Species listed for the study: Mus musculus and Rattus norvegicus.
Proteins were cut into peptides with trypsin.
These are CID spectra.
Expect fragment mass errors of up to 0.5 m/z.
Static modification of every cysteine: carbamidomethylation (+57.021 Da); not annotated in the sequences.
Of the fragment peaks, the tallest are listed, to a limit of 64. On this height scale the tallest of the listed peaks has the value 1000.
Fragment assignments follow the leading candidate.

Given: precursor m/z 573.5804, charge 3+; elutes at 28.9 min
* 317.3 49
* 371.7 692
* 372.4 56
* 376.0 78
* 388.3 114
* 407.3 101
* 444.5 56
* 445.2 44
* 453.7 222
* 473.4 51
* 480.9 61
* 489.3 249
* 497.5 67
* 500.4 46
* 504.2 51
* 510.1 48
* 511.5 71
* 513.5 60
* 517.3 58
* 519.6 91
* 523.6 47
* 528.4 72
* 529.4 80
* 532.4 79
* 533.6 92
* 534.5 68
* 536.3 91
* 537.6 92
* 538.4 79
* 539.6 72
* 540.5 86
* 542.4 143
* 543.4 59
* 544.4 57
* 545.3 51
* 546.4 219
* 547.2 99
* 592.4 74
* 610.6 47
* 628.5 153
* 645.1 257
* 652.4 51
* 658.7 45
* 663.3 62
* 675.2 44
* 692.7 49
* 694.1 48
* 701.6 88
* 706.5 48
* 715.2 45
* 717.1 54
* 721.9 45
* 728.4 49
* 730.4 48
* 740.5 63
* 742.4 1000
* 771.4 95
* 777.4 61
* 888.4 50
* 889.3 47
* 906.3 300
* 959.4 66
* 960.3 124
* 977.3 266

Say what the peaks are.
y3	317.3
y8(2+)	371.7
b3	376.0
y4	388.3
y9(2+)	407.3
b8(2+)	453.7
b9(2+)	489.3
y5	517.3
b10(2+)	537.6
b6-H2O	645.1
b14(2+)	701.6
y8	742.4
b7	777.4
b8	906.3
b9-NH3	960.3
b9	977.3

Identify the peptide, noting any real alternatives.
MDESEANEAPAGEAAAR
Confidence in the match: 99%